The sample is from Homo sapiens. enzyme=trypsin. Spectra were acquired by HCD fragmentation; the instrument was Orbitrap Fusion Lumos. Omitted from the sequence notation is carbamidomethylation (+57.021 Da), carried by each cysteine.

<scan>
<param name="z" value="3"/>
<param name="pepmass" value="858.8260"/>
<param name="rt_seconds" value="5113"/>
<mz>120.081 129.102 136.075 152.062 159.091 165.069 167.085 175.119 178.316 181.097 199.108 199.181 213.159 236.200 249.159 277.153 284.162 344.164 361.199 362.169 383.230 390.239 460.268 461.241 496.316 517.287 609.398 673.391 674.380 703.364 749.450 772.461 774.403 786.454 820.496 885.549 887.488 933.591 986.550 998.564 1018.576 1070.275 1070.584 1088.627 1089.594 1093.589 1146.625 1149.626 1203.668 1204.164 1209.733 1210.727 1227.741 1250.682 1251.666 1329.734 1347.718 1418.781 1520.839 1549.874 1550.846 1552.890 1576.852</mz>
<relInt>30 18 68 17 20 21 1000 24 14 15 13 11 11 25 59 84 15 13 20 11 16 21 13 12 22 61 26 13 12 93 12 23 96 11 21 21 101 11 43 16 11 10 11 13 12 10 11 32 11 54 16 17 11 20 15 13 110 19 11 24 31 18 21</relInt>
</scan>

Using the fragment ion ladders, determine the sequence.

The precursor ion at m/z 858.8260 carries charge 3+, so its neutral mass is 2573.456 Da.

y series, C-terminal residue first, counted from water plus a proton (19.018):
y1 175.119: +156.101 = R
y2 361.199: +186.080 = W
y3 460.268: +99.069 = V
y4 517.287: +57.019 = G
y5 703.364: +186.077 = W
y6 774.403: +71.039 = A
y7 887.488: +113.085 = L/I
y8 986.550: +99.062 = V
y9 1149.626: +163.076 = Y
y10 1250.682: +101.056 = T
y11 1347.718: +97.036 = P
The last y ion falls 1226.75 short of MH+, which corresponds to an unresolved gap

b ions in order from the N-terminus, measured from a proton (1.007):
b2 277.153: +276.146 = possibly L/I + Y (order not shown)
b3 390.239: +113.086 = L/I
b? 673.391: +283.152 = possibly P + W (order not shown)
b? 772.461: +99.070 = V
b? 885.549: +113.088 = L/I
b? 1227.741: +342.192 = possibly R + W (order not shown)

What the steps support is {276.146}L{283.152}VL{342.192}PTYVLAWGVWR; they leave the rest open. Mass does not tell L from I, so L stands for either.

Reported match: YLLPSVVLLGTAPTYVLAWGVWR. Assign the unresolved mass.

276.146: YL, 276.147 by calculation
283.152: PSV, 283.153 by calculation
342.192: LGTA, 342.190 by calculation
Total: 2573.441 Da calculated, 2573.456 Da from the precursor.

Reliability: 90%
Peak annotations: y11 at 1347.718; y7 at 887.488; y6 at 774.403; y5 at 703.364; b2 at 277.153; imm. Y at 136.075; y4 at 517.287; a2 at 249.159; y8 at 986.550; y9 at 1149.626; int(PSVVLL) at 609.398; y1 at 175.119; b7 at 772.461; int(PSVVL) at 496.316; y14 at 1576.852; b3 at 390.239; b8 at 885.549; y2 at 361.199; y10 at 1250.682; imm. W at 159.091; y12 at 1418.781; b12-H2O M+1 at 1210.727; b12-H2O at 1209.733; int(PSVV) at 383.230; int(PSV) at 284.162; int(PTY-H2O) at 344.164; b6 at 673.391; y11-H2O at 1329.734; y3 at 460.268; int(PTYV) at 461.241; int(PTY) at 362.169; b12 at 1227.741